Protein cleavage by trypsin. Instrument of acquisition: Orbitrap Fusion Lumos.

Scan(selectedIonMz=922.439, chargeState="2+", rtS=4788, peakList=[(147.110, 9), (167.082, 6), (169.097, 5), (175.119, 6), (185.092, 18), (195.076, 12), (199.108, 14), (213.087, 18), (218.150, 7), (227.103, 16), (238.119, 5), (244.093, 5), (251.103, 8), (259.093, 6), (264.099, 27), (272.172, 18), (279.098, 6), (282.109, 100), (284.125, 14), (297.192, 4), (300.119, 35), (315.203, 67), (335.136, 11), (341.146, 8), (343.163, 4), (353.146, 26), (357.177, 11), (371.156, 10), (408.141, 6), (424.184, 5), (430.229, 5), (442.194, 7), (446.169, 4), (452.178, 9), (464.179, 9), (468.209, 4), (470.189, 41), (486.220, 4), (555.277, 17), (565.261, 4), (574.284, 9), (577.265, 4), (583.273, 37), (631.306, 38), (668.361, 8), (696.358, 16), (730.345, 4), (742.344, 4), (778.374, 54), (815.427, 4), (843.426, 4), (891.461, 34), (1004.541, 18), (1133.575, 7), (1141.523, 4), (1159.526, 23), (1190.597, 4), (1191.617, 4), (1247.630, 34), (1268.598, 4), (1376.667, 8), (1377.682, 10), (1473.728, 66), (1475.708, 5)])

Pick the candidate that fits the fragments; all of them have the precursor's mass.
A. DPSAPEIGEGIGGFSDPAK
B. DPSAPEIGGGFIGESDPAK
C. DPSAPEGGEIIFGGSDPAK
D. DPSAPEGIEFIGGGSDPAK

C, peptide DPSAPEGGEIIFGGSDPAK. In terms of matched b and y ions, the counts are 12 for A, 10 for B, 17 for C and 13 for D.

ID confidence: 99%
Annotated peaks: 169.10 int. AP, 185.09 a2, 195.08 b2-18, 199.11 int. PE-28, 213.09 b2, 218.15 y2, 227.10 int. PE, 244.09 int. EGG, 282.11 b3-18, 284.13 int. PEG, 297.19 y3-18, 300.12 b3, 315.20 y3, 341.15 int. PEGG, 343.16 a4, 353.15 b4-18, 357.18 int. GGEI, 371.16 b4, 430.23 y4, 468.21 b5, 470.19 int. PEGGE, 574.28 y6, 583.27 int. PEGGEI, 631.31 y7, 778.37 y8, 891.46 y9, 1004.54 y10, 1133.58 y11, 1190.60 y12, 1247.63 y13, 1376.67 y14, 1377.68 y14 isotope, 1473.73 y15